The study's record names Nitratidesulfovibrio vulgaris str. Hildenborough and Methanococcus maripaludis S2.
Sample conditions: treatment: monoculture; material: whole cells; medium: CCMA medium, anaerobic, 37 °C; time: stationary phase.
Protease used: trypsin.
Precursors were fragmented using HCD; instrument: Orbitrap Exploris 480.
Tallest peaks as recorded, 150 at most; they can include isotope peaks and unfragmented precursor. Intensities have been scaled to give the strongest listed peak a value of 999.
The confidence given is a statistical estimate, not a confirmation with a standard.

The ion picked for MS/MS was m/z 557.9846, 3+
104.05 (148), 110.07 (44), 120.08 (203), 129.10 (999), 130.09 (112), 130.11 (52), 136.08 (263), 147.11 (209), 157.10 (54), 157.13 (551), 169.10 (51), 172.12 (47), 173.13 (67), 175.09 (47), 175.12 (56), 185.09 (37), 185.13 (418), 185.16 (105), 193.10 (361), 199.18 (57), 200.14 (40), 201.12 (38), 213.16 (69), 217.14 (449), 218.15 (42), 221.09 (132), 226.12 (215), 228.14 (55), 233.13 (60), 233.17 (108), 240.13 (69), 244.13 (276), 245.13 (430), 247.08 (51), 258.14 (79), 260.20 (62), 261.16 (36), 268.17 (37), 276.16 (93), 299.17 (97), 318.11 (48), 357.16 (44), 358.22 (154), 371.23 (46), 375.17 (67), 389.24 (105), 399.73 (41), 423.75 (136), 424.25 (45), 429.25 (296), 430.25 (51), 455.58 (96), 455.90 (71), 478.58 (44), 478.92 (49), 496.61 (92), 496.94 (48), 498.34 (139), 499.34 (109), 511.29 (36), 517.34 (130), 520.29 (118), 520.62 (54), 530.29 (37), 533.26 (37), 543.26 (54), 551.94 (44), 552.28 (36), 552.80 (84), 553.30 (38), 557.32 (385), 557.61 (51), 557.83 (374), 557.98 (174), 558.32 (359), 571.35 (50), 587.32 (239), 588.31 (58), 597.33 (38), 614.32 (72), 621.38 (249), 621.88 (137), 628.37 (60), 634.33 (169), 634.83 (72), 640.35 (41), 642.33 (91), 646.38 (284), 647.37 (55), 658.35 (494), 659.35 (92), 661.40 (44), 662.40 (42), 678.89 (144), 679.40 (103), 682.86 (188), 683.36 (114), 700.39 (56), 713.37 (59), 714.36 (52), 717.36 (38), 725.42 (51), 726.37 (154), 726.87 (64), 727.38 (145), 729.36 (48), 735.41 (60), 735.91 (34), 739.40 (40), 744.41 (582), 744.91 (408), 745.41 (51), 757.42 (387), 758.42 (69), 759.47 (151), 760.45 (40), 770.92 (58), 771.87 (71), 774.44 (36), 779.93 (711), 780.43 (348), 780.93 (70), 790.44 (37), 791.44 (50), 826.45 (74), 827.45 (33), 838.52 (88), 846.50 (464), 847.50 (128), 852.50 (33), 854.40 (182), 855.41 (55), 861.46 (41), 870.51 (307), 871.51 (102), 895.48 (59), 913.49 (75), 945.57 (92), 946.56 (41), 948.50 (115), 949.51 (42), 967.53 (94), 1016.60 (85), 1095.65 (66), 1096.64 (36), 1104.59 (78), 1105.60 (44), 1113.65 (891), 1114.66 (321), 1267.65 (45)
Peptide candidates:
#1 LAMDKPAVSIEKIEK | 99%
Modifications: none | Elemental formula: C74H130N18O23S | Theoretical neutral mass: 1670.9277 Da | Error: +2.6 ppm | Share of listed intensity explained: 50% | Backbone bonds with an ion: 14 of 14 | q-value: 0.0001 | Protein match: Possible phage infection protein (MMP0922, Q6LYR6) | Residues: 89-103 | Residues whose order the peaks leave open: none
Matched peaks:
y_1-18: 129.10
y_10: 1113.65
y_14(2+): 779.93
y_13(2+): 744.41
a_2: 157.13
y_7: 846.50
b_2: 185.13
y_13(2+) isotope: 744.91
y_14(2+) isotope: 780.43
y_10 isotope: 1114.66
y_5: 646.38
internal-DK: 244.13
y_11(2+): 621.38
y_1: 147.11
parent(3+): 557.98
y_6: 759.47
imm. M: 104.05
b_7: 727.38
y_12(2+): 678.89
y_11(2+) isotope: 621.88
y_7(2+): 423.75
y_4: 517.34
y_7 isotope: 847.50
y_14(3+): 520.29
y_1-17: 130.09
y_3: 389.24
y_12(2+) isotope: 679.40
y_2: 276.16
y_8: 945.57
y_13(3+): 496.61
y_9: 1016.60
y_2-18: 258.14
b_9: 913.49
b_8: 826.45
y_14(2+) 2nd isotope: 780.93
internal-SI-28: 173.13
internal-MDK: 375.17
y_10-18: 1095.65
y_5-18: 628.37
y_13-18(2+): 735.41
b_9-18: 895.48
y_14-18(2+): 770.92
y_14(3+) isotope: 520.62
y_1-18 isotope: 130.11
internal-PA: 169.10
internal-MD: 247.08
y_13(2+) 2nd isotope: 745.41
internal-AMD: 318.11
y_13(3+) isotope: 496.94
y_3-18: 371.23
y_7(2+) isotope: 424.25
internal-SI: 201.12
internal-PAVSIE: 597.33
internal-PAV: 268.17
y_13-18(2+) isotope: 735.91
b_8 isotope: 827.45
Likely also present: MIIVAGTPGAGK, charge 2, m/z 557.82; its peaks: b_2 245.13, b_3 358.22, y_5 429.25, y_7 587.32, y_8 658.35, y_9 757.42, y_10 870.51